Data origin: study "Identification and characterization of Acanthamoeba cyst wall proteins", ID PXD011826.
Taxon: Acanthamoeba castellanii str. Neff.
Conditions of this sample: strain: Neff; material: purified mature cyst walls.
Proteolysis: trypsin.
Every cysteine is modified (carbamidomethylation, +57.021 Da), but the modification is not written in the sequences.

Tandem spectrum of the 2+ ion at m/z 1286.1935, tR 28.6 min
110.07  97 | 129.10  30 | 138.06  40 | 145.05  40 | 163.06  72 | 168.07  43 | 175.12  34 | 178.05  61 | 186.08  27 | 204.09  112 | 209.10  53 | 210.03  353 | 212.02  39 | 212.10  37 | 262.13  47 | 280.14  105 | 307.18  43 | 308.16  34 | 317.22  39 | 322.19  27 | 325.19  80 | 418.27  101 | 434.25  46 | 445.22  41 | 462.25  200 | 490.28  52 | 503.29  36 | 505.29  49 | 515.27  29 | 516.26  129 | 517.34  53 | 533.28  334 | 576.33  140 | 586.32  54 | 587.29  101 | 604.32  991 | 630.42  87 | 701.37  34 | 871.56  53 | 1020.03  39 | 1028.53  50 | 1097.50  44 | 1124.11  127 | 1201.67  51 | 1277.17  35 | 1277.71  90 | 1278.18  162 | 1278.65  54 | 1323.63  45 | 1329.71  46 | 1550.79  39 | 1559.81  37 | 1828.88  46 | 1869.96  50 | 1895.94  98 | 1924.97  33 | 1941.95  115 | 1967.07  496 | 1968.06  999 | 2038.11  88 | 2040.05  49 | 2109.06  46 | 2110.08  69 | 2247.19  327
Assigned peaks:
317.22 → y3 +GIK
418.27 → y4 +T
517.34 → y5 +V
630.42 → y6 +L
871.56 → y8 +QI
1968.06 → y19
2247.19 → y22 +HAA
1124.11 → y22++
212.10 → b2 +NP
325.19 → b3 +I
462.25 → b4 +H
533.28 → b5 +A
604.32 → b6 +A
701.37 → b7 +P
1828.88 → b18
1941.95 → b19 +I
129.10 → y1-H2O
307.18 → b3-H2O
308.16 → b3-NH3
445.22 → b4-NH3
515.27 → b5-H2O
516.26 → b5-NH3
587.29 → b6-NH3
434.25 → a4
505.29 → a5
576.33 → a6
209.10 → HA internal
280.14 → HAA internal
322.19 → IHA internal
490.28 → PIHAA internal
110.07 → H immonium
Proposed peptide: NPIHAAPPTLTEQGASDQILVTGIK (99%)
Mods: none
Bond coverage: 12 of 24
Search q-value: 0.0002
Organism: Acanthamoeba castellanii
Residues the ladder does not order: N1-P2, P8-D17, G23-K25